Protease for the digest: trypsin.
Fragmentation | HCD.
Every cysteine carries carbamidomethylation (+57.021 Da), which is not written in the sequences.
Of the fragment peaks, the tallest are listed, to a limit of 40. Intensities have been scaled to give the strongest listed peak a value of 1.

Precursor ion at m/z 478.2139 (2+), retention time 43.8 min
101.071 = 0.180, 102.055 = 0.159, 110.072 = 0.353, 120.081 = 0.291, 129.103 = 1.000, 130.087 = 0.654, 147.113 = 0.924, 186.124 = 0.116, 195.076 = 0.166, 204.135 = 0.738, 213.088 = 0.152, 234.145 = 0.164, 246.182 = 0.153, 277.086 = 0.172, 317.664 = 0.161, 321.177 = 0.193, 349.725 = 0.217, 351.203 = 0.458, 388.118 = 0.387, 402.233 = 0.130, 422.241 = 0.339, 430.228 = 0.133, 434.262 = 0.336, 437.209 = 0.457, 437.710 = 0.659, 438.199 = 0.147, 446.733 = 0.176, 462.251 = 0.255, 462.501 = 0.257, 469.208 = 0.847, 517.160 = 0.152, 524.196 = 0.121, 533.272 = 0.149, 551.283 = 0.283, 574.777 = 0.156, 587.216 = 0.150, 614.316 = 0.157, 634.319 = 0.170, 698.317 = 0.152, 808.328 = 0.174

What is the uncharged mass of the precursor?
954.413 Da, where the mass equals 2 times (m/z − 1.00728).

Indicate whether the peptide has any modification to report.
The answer is yes: oxidation on M3.

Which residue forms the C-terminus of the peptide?
That is lysine (K).

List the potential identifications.
- QEM[Oxidation]EAFGK | secure, 99%

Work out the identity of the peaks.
{"y1-H2O": 129.103, "y1": 147.113, "precursor-H2O 2+": 469.208, "y2": 204.135, "y1-NH3": 130.087, "y3": 351.203, "b3-NH3": 388.118, "y4": 422.241, "imm. F": 120.081, "y5": 551.283, "a1": 101.071, "internal-EM[Oxidation]": 277.086, "y6-CH4SO": 634.319, "imm. E": 102.055, "y6": 698.317, "b4-NH3": 517.160, "b5-H2O": 587.216, "y5-H2O": 533.272, "y2-H2O": 186.124}

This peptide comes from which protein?
Spectrin beta chain, non-erythrocytic 2 (SPTBN2, O15020), residues 2229 to 2236.

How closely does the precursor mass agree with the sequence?
Error +1.6 ppm vs. calculated m/z 478.2131.

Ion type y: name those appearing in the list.
y1, y2, y3, y4, y5 and y6.

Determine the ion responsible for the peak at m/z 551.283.
m/z 551.283 is due to y5, that is, the last 5 residues (EAFGK), charge 1+.